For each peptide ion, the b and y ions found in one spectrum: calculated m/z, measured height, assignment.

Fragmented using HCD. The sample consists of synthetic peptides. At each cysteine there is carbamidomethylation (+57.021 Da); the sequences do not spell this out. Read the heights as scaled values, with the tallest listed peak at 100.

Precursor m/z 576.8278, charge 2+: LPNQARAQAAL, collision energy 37
132.1019 / 29% = y1 | 203.1390 / 24% = y2 | 211.1441 / 14% = b2 | 274.1761 / 2% = y3 | 325.1870 / 4% = b3
376.2141 / 2% = b7(2+) | 440.2434 / 15% = b8(2+) | 453.2456 / 6% = b4 | 475.7620 / 10% = b9(2+) | 511.2805 / 4% = b10(2+)
520.2858 / 24% = y10(2+) | 524.2827 / 2% = b5 | 629.3729 / 13% = y6 | 680.3839 / 4% = b6 | 700.4100 / 39% = y7
751.4210 / 4% = b7 | 828.4686 / 42% = y8 | 879.4796 / 9% = b8 | 942.5115 / 100% = y9 | 950.5167 / 8% = b9
1021.5538 / 6% = b10 | 1039.5643 / 39% = y10

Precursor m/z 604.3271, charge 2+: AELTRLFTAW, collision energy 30
201.0870 / 33% = b2 | 205.0972 / 100% = y1 | 276.1343 / 38% = y2 | 314.1711 / 3% = b3 | 377.1819 / 4% = y3
415.2187 / 2% = b4 | 466.7636 / 3% = b8(2+) | 502.2822 / 1% = b9(2+) | 524.2504 / 2% = y4 | 571.3198 / 9% = b5
684.4039 / 8% = b6 | 793.4355 / 5% = y6 | 831.4723 / 21% = b7 | 894.4832 / 15% = y7 | 932.5200 / 26% = b8
1003.5571 / 60% = b9 | 1007.5673 / 25% = y8

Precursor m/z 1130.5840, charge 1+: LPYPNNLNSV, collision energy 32
211.1441 / 27% = b2 | 374.2074 / 21% = b3 | 471.2602 / 8% = b4 | 585.3031 / 11% = b5 | 699.3461 / 9% = b6
757.3839 / 100% = y7 | 920.4472 / 18% = y8 | 1017.5000 / 15% = y9

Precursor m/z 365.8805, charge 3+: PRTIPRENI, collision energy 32
127.5842 / 1% = b2(2+) | 132.1019 / 9% = y1 | 178.1080 / 6% = b3(2+) | 234.6501 / 2% = b4(2+) | 254.1611 / 32% = b2
355.2088 / 30% = b3 | 361.2270 / 19% = b6(2+) | 425.7483 / 17% = b7(2+) | 468.2929 / 18% = b4 | 482.7698 / 100% = b8(2+)
628.3413 / 28% = y5